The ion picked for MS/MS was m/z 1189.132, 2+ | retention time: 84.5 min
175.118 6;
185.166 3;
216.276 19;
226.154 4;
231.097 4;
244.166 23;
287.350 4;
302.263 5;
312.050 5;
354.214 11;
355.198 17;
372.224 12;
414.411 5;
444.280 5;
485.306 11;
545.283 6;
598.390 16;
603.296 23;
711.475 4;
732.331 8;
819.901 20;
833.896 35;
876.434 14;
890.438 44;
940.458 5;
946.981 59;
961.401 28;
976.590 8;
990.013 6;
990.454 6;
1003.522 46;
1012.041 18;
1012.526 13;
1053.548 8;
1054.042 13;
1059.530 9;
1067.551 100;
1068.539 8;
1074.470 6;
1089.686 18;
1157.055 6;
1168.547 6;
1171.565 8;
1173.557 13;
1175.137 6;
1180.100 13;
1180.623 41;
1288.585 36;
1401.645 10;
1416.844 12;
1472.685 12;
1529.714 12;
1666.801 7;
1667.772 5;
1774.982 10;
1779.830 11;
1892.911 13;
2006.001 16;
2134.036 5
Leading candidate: MRSLDENDLVDIAGHILLQPK
Estimated confidence: confident
Modified residues: none | Molecular formula: C103H173N29O33S | Monoisotopic mass: 2376.2471 Da | Intensity explained: 71% | Backbone bonds with an ion: 14 of 20 | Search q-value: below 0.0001 | Species: Ectocarpus siliculosus
Annotation: y2-H2O = 226.154, y2 = 244.166, y3-H2O = 354.214, y3-NH3 = 355.198, y3 = 372.224, y4 = 485.306, y5 = 598.390, b5 = 603.296, y6 = 711.475, b6 = 732.331, b15^2 = 833.896, b16^2 = 890.438, b17^2 = 946.981, b8 = 961.401, y9 = 976.590, b18^2 = 1003.522, b19^2 = 1067.551, b9 = 1074.470, y10 = 1089.686, b10 = 1173.557, parent-NH3^2 = 1180.623, b11 = 1288.585, b12 = 1401.645, y13 = 1416.844, b13 = 1472.685, b14 = 1529.714, b15 = 1666.801, y16 = 1774.982, b18 = 2006.001

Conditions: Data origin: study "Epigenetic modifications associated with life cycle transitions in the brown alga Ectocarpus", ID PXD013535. The sample was obtained from Ectocarpus siliculosus. Histones acid-extracted from isolated nuclei, TCA-precipitated, separated on 14% SDS-PAGE; bands excised and digested with trypsin/LysC (or chymotrypsin, ArgC, elastase); nanoLC-MS/MS on Q Exactive HF-X or TripleTOF 6600, Mascot search. Experimental condition: strain: Ec32; material: histones from isolated nuclei; extract: acid-extracted histones, SDS-PAGE gel band, protease digest. Peptides were produced with trypsin as the protease. The mass spectrometer used was Q Exactive HF-X, with HCD as the fragmentation method.